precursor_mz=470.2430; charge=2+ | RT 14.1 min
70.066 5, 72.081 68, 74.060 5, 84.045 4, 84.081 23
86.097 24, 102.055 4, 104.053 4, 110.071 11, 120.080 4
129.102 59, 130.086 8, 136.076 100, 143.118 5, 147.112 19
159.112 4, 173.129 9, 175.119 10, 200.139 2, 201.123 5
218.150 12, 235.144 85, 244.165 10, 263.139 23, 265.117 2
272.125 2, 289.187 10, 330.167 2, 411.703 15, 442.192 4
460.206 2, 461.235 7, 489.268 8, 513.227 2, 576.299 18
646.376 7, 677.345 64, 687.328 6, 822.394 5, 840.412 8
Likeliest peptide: VYTSAEAAK 99%
Theoretical neutral mass: 938.4709 Da; Precursor error: +0.6 ppm; Bonds covered: 7 of 8; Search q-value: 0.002; Order taken from the database: A5-E6
Peak identities:
147.112 → y1
218.150 → y2
289.187 → y3
489.268 → y5
576.299 → y6
677.345 → y7
840.412 → y8
263.139 → b2
129.102 → y1-H2O
130.086 → y1-NH3
200.139 → y2-H2O
201.123 → y2-NH3
822.394 → y8-H2O
411.703 → y8-H2O++
235.144 → a2
461.235 → precursor-H2O++
265.117 → YT internal
272.125 → AEA internal
72.081 → V immonium
74.060 → T immonium
84.045 → E-H2O immonium
84.081 → K-NH3 immonium
102.055 → E immonium
136.076 → Y immonium

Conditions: The peptides result from digestion with trypsin.